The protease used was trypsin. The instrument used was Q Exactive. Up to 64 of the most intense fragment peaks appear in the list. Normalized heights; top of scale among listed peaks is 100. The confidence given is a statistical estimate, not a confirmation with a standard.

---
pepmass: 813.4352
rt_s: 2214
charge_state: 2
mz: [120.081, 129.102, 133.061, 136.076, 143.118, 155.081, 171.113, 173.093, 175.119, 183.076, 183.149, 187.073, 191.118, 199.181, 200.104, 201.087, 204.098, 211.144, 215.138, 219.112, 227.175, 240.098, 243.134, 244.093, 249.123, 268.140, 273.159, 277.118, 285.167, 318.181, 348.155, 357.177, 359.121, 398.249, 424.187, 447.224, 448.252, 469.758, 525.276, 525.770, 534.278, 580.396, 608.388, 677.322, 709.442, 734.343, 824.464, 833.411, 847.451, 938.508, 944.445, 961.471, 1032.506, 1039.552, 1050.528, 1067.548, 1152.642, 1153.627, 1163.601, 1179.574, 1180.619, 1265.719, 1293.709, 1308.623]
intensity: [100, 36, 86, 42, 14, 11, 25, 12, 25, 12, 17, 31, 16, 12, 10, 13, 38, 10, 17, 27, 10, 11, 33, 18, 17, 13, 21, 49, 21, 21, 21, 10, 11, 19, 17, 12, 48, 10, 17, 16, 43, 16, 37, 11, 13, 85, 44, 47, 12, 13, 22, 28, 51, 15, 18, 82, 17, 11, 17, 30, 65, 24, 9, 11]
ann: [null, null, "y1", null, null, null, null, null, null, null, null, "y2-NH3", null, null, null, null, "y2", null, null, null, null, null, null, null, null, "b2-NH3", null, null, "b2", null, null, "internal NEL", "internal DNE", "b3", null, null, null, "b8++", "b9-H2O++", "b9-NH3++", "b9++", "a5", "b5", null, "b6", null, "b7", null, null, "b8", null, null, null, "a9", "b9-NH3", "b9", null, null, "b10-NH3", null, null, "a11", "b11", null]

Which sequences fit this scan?
#1 QRLPITDNELIEAN: fairly high

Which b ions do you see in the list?
b2, b3, b5, b6, b7, b8, b9 and b11.